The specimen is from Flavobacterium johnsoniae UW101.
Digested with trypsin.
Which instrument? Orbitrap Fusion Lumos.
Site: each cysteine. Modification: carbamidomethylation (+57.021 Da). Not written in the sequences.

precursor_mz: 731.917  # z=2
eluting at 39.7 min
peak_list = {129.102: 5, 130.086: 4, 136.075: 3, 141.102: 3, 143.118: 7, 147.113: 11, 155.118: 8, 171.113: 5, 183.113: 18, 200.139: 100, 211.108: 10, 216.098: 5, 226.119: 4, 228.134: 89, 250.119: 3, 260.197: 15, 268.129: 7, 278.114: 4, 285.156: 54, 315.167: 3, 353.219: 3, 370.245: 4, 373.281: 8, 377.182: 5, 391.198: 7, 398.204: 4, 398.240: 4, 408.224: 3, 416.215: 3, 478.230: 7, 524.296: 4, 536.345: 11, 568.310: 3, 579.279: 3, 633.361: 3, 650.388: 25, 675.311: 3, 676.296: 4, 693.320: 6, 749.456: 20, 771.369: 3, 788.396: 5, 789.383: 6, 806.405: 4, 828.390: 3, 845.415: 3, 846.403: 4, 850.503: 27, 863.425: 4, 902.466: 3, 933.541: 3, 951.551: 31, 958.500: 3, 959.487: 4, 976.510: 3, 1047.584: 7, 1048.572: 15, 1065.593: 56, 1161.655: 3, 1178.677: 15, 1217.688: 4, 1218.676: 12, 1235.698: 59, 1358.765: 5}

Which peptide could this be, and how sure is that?
NLGLNTTVNYILK, 99%

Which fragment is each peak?
m/z 129.10: y1-H2O
m/z 130.09: y1-NH3
m/z 136.08: Y immonium
m/z 143.12: internal-LG-CO
m/z 147.11: y1
m/z 171.11: internal-LG
m/z 200.14: a2
m/z 211.11: b2-NH3
m/z 216.10: internal-NT
m/z 228.13: b2
m/z 250.12: internal-NY-CO
m/z 260.20: y2
m/z 268.13: b3-NH3
m/z 278.11: internal-NY
m/z 285.16: b3
m/z 315.17: internal-TVN
m/z 370.25: a4
m/z 373.28: y3
m/z 377.18: internal-VNY
m/z 391.20: internal-NYI
m/z 398.24: b4
m/z 416.22: internal-NTTV
m/z 478.23: internal-TVNY
m/z 524.30: y9-H2O(2+)
m/z 536.35: y4
m/z 633.36: y5-NH3
m/z 650.39: y5
m/z 749.46: y6
m/z 850.50: y7
m/z 933.54: y8-H2O
m/z 951.55: y8
m/z 1047.58: y9-H2O
m/z 1048.57: y9-NH3
m/z 1065.59: y9
m/z 1161.66: y10-NH3
m/z 1178.68: y10
m/z 1217.69: y11-H2O
m/z 1218.68: y11-NH3
m/z 1235.70: y11

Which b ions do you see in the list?
b2, b3 and b4.

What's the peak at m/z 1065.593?
For m/z 1065.593, the assignment is y9: the last 9 residues (NTTVNYILK), charge 1+.

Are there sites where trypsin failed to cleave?
No missed sites.